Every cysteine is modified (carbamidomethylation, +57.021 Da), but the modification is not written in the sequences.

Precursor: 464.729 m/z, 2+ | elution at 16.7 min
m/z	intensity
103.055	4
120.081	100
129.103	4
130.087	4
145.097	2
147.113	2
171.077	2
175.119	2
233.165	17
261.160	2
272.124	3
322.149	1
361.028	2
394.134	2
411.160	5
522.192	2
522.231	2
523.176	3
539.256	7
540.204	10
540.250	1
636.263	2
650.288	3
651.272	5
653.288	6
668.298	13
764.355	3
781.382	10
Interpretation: FLEQQNK with a sodium ion in place of a proton (+21.982 Da); the site is not settled
Confidence: probable
Fragment ions:
120.081  immonium F
129.103  y1-H2O
130.087  y1-NH3
147.113  y1
233.165  a2
261.160  b2
522.192  internal-E(+21.98)QQN
522.231  b4-H2O
650.288  b5-H2O
651.272  b5-NH3
668.298  b5
764.355  y6-NH3
781.382  y6

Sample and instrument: The sample is from Mus musculus. Experimental condition: material: plantaris tendon; genotype: scleraxis mutant; treatment: mechanical overload; time: 7 days overload; extract: 4 M guanidine-HCl soluble fraction. The digest was prepared with trypsin. For these measurements the instrument was Q Exactive.